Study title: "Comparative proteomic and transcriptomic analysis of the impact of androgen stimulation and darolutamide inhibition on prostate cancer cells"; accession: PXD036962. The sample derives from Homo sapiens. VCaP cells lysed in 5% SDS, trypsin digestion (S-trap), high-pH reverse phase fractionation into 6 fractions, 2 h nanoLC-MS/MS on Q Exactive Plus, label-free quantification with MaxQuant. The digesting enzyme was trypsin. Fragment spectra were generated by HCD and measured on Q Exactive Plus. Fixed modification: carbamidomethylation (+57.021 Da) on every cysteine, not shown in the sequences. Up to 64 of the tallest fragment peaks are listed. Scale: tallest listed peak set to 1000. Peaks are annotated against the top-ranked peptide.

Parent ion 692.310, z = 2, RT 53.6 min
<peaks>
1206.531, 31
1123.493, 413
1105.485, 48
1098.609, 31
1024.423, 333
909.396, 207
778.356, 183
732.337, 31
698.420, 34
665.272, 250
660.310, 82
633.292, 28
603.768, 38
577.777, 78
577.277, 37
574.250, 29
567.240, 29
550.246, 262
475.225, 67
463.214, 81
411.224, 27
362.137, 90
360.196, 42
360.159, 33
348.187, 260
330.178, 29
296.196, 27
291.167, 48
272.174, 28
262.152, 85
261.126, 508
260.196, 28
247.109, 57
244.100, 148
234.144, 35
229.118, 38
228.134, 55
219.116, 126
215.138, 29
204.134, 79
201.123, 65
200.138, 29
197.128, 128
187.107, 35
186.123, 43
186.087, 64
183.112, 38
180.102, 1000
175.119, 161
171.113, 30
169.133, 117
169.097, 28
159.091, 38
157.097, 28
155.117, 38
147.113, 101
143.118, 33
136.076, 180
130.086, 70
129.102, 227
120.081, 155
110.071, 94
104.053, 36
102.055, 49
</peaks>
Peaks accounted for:
b2+: 261.126
y11+: 1123.493
y10+: 1024.423
y6+: 550.246
y4+: 348.187
y7+: 665.272
y1-H2O+: 129.102
y9+: 909.396
y8+: 778.356
b2-CH4SO+: 197.128
internal M(ox)V-CO: 219.116
y1+: 147.113
internal M(ox)VD: 362.137
precursor-CH4SO++: 660.310
y5+: 463.214
y2+: 204.134
y1-NH3+: 130.086
b4+: 475.225
internal LD-CO: 201.123
internal M(ox)V: 247.109
y3+: 291.167
y11-H2O+: 1105.485
y2-H2O+: 186.123
b3+: 360.196
internal LD: 229.118
M immonium: 104.053
y2-NH3+: 187.107
internal DML: 360.159
y12-CH4SO+: 1206.531
y4-H2O+: 330.178
b4-CH4SO+: 411.224
b3-CH4SO+: 296.196
Candidate: IM(ox)VDMLDSDGSGK - 0.99
Mods: oxidation on M2; Formula: C55H94N14O23S2; Calculated mass: 1382.6058 Da; Intensity explained: 59%; Cleavages seen: 11 of 12; From protein: Calpain-2 catalytic subunit (CAPN2, P17655); Position in protein: 579-591; Protein's organism: Homo sapiens; Observed mass: 1382.605 Da